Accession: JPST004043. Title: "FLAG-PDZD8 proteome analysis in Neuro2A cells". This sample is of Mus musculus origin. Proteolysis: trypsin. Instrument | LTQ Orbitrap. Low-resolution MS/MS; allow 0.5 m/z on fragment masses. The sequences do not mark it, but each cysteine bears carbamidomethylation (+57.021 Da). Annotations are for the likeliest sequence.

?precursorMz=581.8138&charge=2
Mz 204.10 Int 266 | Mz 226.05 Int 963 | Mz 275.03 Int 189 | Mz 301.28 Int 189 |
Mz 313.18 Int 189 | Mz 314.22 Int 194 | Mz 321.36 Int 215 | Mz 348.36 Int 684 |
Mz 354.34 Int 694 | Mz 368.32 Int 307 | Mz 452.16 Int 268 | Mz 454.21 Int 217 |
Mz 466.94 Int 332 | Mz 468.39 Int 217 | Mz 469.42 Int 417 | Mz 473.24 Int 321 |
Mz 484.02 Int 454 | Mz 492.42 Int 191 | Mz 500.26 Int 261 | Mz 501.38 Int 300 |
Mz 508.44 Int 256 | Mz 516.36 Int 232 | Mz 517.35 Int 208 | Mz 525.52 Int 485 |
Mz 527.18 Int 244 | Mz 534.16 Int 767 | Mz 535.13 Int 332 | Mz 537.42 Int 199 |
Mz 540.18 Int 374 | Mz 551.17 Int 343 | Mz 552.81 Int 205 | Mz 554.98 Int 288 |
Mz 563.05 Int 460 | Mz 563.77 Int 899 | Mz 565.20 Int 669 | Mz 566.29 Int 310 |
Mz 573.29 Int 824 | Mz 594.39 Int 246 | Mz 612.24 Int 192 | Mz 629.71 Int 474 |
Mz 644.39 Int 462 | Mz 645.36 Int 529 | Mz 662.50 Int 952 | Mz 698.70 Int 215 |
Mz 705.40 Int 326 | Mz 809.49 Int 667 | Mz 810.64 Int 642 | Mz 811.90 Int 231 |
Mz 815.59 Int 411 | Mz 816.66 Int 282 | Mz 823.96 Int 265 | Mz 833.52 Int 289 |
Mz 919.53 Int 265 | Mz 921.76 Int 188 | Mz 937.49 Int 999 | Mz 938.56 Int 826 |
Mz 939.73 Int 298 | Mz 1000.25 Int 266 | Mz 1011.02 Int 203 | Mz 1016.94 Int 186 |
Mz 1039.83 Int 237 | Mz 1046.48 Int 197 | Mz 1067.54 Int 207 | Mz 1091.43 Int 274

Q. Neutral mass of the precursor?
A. 1161.613 Da. Working: subtract the proton mass 1.00728 from the m/z, then multiply by 2.

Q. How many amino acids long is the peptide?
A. It contains 10 residues.

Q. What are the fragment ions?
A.
  348.36 y_3
  534.16 y_5
  662.50 y_6
  809.49 y_7
  937.49 y_8
  469.42 y_8 2+
  226.05 b_2
  354.34 b_3
  501.38 b_4
  815.59 b_7
  516.36 y_5-H2O
  919.53 y_8-H2O
  573.29 precursor-H2O 2+
  535.13 y_5 13C

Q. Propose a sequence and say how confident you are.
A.
1. PKKFQGENSK 99%

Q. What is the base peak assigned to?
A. What appears at m/z 937.49 is y_8, namely the last 8 residues (KFQGENSK), charge 1+.

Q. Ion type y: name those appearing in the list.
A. y3, y5, y6, y7 and y8.

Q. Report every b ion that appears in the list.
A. b2, b3, b4 and b7.